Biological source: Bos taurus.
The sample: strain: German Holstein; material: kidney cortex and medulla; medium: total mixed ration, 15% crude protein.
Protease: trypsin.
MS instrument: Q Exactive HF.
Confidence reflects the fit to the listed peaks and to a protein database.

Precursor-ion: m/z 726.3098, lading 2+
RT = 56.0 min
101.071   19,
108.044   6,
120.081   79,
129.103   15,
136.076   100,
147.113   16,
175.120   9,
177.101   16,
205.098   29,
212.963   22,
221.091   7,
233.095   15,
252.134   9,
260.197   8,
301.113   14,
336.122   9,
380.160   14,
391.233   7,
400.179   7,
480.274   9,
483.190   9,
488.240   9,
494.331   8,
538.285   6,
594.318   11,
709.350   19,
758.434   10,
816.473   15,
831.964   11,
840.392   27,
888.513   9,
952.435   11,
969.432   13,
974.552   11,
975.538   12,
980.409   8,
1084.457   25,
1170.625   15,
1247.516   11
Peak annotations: 147.113 -> y1 +K | 260.197 -> y2 +L | 480.274 -> y4 +GY | 594.318 -> y5 +N | 709.350 -> y6 +D | 840.392 -> y7 +M | 969.432 -> y8 +E | 1084.457 -> y9 +D | 1247.516 -> y10 +Y | 205.098 -> b2 +FG | 483.190 -> b4 +YD | 129.103 -> y1-H2O | 177.101 -> a2 | 221.091 -> int GY | 120.081 -> immonium F | 136.076 -> immonium Y
Likeliest peptide: FGYDEMDNGYLK
Probability: 0.99
Elemental formula: C65H90N14O22S; Error: -1.7 ppm; Bond coverage: 9 of 11; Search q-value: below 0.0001; From protein: Peroxisomal acyl-coenzyme A oxidase 1 (ACOX1, Q3SZP5); Protein's organism: Bos taurus; Measured neutral mass: 1450.605 Da; Order taken from the database: F1-G2, G9-Y10